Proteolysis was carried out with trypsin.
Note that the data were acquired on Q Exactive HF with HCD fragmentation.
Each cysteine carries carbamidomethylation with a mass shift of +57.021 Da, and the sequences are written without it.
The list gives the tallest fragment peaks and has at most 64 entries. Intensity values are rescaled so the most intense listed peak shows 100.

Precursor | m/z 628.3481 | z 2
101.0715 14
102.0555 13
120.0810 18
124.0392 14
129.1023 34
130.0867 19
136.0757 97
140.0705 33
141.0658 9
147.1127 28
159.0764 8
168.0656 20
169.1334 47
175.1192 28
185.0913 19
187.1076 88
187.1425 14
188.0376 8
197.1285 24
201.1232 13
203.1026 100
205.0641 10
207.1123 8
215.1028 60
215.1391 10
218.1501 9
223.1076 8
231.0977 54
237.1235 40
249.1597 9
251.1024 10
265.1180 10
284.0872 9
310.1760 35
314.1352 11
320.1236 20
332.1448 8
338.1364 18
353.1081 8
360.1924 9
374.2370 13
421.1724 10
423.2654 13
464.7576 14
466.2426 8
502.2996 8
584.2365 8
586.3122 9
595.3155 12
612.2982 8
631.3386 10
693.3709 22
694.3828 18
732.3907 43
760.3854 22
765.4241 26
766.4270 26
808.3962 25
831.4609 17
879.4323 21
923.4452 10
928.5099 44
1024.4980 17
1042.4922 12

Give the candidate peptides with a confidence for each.
DVLPVTEQGVAK
Estimated confidence: 0.99
Also possible: -

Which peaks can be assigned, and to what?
[(187.11, "a2"), (215.10, "b2"), (928.51, "y9"), (732.39, "y7"), (310.18, "b3-H2O"), (129.10, "y1-H2O"), (147.11, "y1"), (130.09, "y1-NH3"), (831.46, "y8"), (101.07, "immonium Q"), (464.76, "y9^2"), (201.12, "y2-NH3"), (374.24, "y4"), (102.06, "immonium E"), (631.34, "y6"), (218.15, "y2"), (502.30, "y5"), (612.30, "internal PVTEQG")]
Probably co-isolated: TETYSSYIYK, charge 2, m/z 627.80; its peaks: b2 231.10, b3 332.14, y6 760.39, y7 923.45, y8 1024.50